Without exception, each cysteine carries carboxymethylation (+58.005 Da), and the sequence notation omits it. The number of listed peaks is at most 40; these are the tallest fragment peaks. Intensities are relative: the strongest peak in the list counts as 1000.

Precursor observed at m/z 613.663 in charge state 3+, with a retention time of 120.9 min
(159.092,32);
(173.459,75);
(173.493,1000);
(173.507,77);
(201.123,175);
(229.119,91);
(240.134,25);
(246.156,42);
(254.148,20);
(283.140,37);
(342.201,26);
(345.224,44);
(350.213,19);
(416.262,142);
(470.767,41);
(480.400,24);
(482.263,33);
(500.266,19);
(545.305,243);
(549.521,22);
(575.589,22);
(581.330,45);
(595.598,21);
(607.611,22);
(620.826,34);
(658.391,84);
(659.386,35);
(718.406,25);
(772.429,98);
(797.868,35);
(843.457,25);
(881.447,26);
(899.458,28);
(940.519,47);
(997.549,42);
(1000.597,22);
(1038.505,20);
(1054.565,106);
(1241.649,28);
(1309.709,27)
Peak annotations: 246.156: y2 | 345.224: y3 | 416.262: y4 | 545.305: y5 | 658.391: y6 | 772.429: y7 | 843.457: y8 | 940.519: y9 | 470.767: y9++ | 997.549: y10 | 1054.565: y11 | 620.826: y12++ | 229.119: b2 | 342.201: b3 | 500.266: b5 | 899.458: b9 | 482.263: b5-H2O | 581.330: b6-H2O | 881.447: b9-H2O | 201.123: a2 | 283.140: internal-PAN | 159.092: imm. W
Candidates, best first:
#1 DLLGTVWGGPANLEAVAR, probability 0.99
Formula: C82H131N23O25; Share of listed intensity explained: 49%; Bond coverage: 14 of 17; Measured neutral mass: 1837.967 Da; Order taken from the database: D1-L2, G4-T5, A17-R18

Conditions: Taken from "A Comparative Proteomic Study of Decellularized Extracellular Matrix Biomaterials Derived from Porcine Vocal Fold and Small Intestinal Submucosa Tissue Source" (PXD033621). Sample species: Sus scrofa. Vocal fold dECM made by NaCl lysis, nuclease and isopropanol washes, then cryomilling. Lysates run as a single stacking gel band, reduced with DTT, alkylated with iodoacetic acid, trypsin digested. Nano-LC C18 3 h gradient, Orbitrap Fusion, HCD top speed. Recorded for this sample: material: vocal fold; treatment: native (not decellularized). Protease for the digest: trypsin. Acquisition was done on Orbitrap Fusion.